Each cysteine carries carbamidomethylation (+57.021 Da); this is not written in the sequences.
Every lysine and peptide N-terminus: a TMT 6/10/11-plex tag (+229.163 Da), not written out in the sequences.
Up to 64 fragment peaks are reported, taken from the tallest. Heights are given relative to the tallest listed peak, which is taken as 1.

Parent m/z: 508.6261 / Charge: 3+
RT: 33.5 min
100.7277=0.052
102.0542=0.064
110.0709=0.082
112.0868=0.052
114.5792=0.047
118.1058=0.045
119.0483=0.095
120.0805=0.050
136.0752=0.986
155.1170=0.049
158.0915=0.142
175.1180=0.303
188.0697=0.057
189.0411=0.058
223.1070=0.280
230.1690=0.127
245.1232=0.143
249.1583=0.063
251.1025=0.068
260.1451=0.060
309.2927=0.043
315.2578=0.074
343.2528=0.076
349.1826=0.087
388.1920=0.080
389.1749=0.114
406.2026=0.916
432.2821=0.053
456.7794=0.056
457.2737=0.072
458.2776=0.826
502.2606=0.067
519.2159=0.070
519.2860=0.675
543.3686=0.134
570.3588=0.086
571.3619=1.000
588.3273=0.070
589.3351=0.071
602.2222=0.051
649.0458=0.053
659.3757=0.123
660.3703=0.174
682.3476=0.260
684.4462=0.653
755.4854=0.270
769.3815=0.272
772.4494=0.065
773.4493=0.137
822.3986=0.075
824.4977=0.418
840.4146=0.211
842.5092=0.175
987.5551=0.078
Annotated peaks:
571.3619,b(3)
136.0752,immonium Y
406.2026,y(4)
458.2776,b(2)
519.2860,y(5)
684.4462,b(4)
824.4977,b(6)-H2O
175.1180,y(1)
223.1070,SY-CO internal
769.3815,y(7)
755.4854,b(5)
682.3476,y(6)
840.4146,y(8)
842.5092,b(6)
245.1232,y(2)-NH3
158.0915,y(1)-NH3
543.3686,a(3)
230.1690,tag ion
389.1749,y(4)-NH3
349.1826,y(3)
388.1920,y(4)-H2O
343.2528,b(1)
822.3986,y(8)-H2O
315.2578,a(1)
251.1025,SY internal
502.2606,y(5)-NH3
260.1451,y(5)++
112.0868,immonium R-NH3
Proposed peptide: IDLLASYLGSSR
How sure: 99%
Could also be: -
PTMs: only the fixed ones; Chemical formula: C65[13C]4H115N16[15N]O21; Mass error: +0.4 ppm; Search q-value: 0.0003; Measured neutral mass: 1522.856 Da

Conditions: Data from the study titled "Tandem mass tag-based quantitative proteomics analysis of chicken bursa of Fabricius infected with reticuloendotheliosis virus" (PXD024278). Species: Gallus gallus. Conditions of this sample: strain: specific-pathogen-free chicken; material: bursa of Fabricius; fraction: 8. The peptides result from digestion with trypsin. Instrument: Q Exactive Plus, HCD.